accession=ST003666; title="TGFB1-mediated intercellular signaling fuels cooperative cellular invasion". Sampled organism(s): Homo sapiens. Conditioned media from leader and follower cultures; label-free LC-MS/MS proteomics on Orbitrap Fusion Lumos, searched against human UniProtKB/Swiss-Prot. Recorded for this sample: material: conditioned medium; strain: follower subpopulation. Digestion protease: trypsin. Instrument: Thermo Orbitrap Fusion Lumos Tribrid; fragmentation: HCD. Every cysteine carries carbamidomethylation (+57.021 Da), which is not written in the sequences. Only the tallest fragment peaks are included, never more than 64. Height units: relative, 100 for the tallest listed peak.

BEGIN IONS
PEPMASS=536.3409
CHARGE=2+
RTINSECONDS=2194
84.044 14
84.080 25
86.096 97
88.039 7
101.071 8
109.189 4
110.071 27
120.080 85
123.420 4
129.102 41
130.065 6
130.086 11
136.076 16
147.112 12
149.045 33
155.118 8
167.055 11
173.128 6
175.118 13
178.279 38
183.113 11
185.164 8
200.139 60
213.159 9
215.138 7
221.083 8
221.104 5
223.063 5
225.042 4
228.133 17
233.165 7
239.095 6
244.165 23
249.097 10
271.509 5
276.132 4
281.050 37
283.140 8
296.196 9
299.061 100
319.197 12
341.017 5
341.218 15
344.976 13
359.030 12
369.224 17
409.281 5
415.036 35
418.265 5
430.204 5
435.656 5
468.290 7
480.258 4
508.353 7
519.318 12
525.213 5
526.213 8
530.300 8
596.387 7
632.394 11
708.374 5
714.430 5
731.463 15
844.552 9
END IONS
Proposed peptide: NLLVLTVATK (strong)
PTMs: none
Formula: C49H90N12O14
Intensity explained: 33%
Bonds covered: 7 of 9
Protein: Procollagen-lysine,2-oxoglutarate 5-dioxygenase 1 (PLOD1, Q02809)
Residues: 27-36
Measured neutral mass: 1070.667 Da
Peak identities: {"immonium L/I": 86.096, "a2": 200.139, "y1-H2O": 129.102, "immonium K-NH3": 84.080, "b2": 228.133, "b3": 341.218, "y7": 731.463, "y3": 319.197, "y1": 147.112, "y5": 519.318, "y1-NH3": 130.086, "y6": 632.394, "y8": 844.552, "y7-NH3": 714.430, "y4": 418.265}